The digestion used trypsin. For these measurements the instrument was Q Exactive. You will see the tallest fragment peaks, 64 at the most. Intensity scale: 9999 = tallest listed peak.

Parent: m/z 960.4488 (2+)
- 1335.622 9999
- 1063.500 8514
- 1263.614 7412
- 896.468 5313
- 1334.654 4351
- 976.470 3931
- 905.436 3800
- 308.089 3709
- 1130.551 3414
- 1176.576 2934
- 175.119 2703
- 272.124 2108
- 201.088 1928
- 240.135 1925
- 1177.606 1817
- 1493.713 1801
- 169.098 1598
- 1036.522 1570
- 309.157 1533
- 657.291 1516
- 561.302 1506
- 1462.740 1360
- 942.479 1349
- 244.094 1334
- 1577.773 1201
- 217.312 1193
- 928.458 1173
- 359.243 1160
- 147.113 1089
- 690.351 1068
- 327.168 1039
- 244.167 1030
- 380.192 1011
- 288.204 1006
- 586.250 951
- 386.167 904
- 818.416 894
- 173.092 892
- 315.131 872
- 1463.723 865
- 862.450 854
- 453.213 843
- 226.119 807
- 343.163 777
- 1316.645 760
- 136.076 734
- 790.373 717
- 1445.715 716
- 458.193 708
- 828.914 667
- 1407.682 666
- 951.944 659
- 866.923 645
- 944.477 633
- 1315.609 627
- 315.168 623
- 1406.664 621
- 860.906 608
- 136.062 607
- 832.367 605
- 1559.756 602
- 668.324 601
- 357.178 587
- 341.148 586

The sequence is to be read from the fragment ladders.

The precursor, m/z 960.4488 with charge state 2+, has neutral mass 1918.883 Da.

The y series goes from the C-terminus, and its starting value is water plus a proton (19.018):
y1 175.119: +156.101 = R
y3 359.243: +184.124 = a gap that fits A + L/I (order open)
y5 561.302: +202.059 = a gap that fits A + M, or D + S (order open)
y6 690.351: +129.049 = E
y7 818.416: +128.065 = Q
y8 905.436: +87.020 = S
y9 976.470: +71.034 = A
y10 1063.500: +87.030 = S
y11 1176.576: +113.076 = L/I
y12 1263.614: +87.038 = S
y13 1334.654: +71.040 = A
End of the y ladder to MH+: 585.24 = unidentified residues

b series, reading in from the N-terminus, initial value a proton (1.007):
b2 201.088: +200.081 = a gap that fits A + E (order open)
b3 272.124: +71.036 = A
b4 343.163: +71.039 = A
b5 458.193: +115.030 = D
b6 586.250: +128.057 = Q
b7 657.291: +71.041 = A

Result: <gap 200.081>AADQASLSASQE<gap 202.059><gap 184.124>R, incomplete where a mass is shown. L = Leu or Ile.

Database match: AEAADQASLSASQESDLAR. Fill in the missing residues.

AE weighs 200.080, for the gap of 200.081.
SD weighs 202.059, for the gap of 202.059.
LA weighs 184.121, for the gap of 184.124.
The whole peptide comes to 1918.887 Da, against 1918.883 measured.

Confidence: secure, 99%
Fragment annotation:
mz,ion
175.119,y1
359.243,y3
561.302,y5
690.351,y6
818.416,y7
905.436,y8
976.470,y9
1063.500,y10
1176.576,y11
1263.614,y12
1334.654,y13
1462.740,y14
201.088,b2
272.124,b3
343.163,b4
458.193,b5
586.250,b6
657.291,b7
1316.645,y13-H2O
1445.715,y14-NH3
1559.756,y15-H2O
173.092,a2
315.168,a4
951.944,prec-NH3^2
244.094,int. DQ
315.131,int. ADQ
386.167,int. AADQ